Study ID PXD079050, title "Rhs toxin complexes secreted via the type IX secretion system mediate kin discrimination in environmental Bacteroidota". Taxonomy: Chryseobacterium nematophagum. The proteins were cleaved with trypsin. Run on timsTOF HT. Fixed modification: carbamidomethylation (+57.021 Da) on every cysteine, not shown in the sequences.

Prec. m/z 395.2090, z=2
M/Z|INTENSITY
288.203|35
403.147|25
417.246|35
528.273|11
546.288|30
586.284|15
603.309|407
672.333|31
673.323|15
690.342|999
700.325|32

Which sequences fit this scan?
1. VSGEEIR 0.99

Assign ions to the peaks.
| m/z | ion |
|---|---|
| 288.20 | y2 |
| 417.25 | y3 |
| 546.29 | y4 |
| 603.31 | y5 |
| 690.34 | y6 |
| 528.27 | y4-18 |
| 586.28 | y5-17 |
| 672.33 | y6-18 |
| 403.15 | internal SGEE |

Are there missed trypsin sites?
Zero.